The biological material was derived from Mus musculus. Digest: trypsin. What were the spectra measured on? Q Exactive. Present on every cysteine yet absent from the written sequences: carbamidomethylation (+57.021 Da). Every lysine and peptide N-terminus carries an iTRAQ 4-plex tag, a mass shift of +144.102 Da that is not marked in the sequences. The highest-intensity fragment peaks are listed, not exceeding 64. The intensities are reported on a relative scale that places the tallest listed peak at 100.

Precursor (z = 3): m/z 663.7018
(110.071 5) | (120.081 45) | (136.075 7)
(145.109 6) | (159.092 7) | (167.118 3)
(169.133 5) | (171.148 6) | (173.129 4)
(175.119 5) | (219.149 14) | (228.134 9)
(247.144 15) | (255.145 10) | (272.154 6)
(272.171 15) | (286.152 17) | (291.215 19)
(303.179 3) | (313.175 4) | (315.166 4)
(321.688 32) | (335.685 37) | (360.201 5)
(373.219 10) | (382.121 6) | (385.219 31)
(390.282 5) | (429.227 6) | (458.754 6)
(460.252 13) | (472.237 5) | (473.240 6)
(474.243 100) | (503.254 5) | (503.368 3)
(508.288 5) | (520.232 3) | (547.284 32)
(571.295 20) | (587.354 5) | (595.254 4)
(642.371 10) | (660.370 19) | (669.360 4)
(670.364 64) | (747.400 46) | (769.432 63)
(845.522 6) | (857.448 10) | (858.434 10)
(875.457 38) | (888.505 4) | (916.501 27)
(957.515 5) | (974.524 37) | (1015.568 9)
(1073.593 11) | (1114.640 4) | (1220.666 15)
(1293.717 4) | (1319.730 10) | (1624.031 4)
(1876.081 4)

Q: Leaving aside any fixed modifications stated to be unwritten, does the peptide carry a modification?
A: No modification to report.

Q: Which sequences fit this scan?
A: SAGNPVVFVVQSLSSTPR [99%]

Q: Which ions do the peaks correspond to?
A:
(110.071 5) ? | (120.081 45) imm. F | (136.075 7) ?
(145.109 6) whole tag | (159.092 7) ? | (167.118 3) ?
(169.133 5) ? | (171.148 6) ? | (173.129 4) ?
(175.119 5) y1 | (219.149 14) internal-VF-CO | (228.134 9) internal-VQ
(247.144 15) internal-VF | (255.145 10) y2-NH3 | (272.154 6) ?
(272.171 15) y2 | (286.152 17) ? | (291.215 19) ?
(303.179 3) b2 | (313.175 4) ? | (315.166 4) internal-VQS
(321.688 32) ? | (335.685 37) ? | (360.201 5) b3
(373.219 10) y3 | (382.121 6) ? | (385.219 31) ?
(390.282 5) ? | (429.227 6) y8-H2O++ | (458.754 6) ?
(460.252 13) y4 | (472.237 5) ? | (473.240 6) ?
(474.243 100) b4 | (503.254 5) ? | (503.368 3) ?
(508.288 5) ? | (520.232 3) ? | (547.284 32) y5
(571.295 20) b5 | (587.354 5) ? | (595.254 4) ?
(642.371 10) a6 | (660.370 19) y6 | (669.360 4) ?
(670.364 64) b6 | (747.400 46) y7 | (769.432 63) b7
(845.522 6) ? | (857.448 10) y8-H2O | (858.434 10) y8-NH3
(875.457 38) y8 | (888.505 4) a8 | (916.501 27) b8
(957.515 5) ? | (974.524 37) y9 | (1015.568 9) b9
(1073.593 11) y10 | (1114.640 4) b10 | (1220.666 15) y11
(1293.717 4) ? | (1319.730 10) y12 | (1624.031 4) ?
(1876.081 4) ?

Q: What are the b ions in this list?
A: b2, b3, b4, b5, b6, b7, b8, b9 and b10.

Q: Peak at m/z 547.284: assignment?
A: At m/z 547.284 the ion is y5, which denotes the last 5 residues (SSTPR), charge 1+.

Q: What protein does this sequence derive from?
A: InaD-like protein (Patj, Q63ZW7), residues 1153 to 1170.